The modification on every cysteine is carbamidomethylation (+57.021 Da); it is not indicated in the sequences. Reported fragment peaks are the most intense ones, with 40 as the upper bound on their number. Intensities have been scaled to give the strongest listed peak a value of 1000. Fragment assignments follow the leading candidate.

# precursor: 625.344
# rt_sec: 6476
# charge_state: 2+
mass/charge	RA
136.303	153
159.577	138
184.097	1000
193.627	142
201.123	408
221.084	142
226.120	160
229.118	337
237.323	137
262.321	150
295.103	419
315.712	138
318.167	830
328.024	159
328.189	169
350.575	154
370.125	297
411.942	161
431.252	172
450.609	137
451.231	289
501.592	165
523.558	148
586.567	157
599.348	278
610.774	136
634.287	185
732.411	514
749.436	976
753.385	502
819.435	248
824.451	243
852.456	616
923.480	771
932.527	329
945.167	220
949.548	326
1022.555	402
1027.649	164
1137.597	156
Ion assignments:
318.17,y2
201.12,b2
932.53,b10
451.23,int(PQGPA)
599.35,y5
819.44,b9
824.45,y8
431.25,y3
226.12,int(GPA)
Rank 1: SLPQGPAPAIK(+100.02)A (confidence 40%)
Measured neutral mass: 1248.673 Da

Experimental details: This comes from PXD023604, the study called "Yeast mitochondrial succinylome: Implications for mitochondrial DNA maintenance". Sample: Saccharomyces cerevisiae. Conditions of this sample: material: mitochondria (mitoplasts); genotype: wild type; extract: anti-succinyllysine enrichment. Proteins were proteolysed with trypsin. Measured on LTQ Orbitrap Elite (HCD).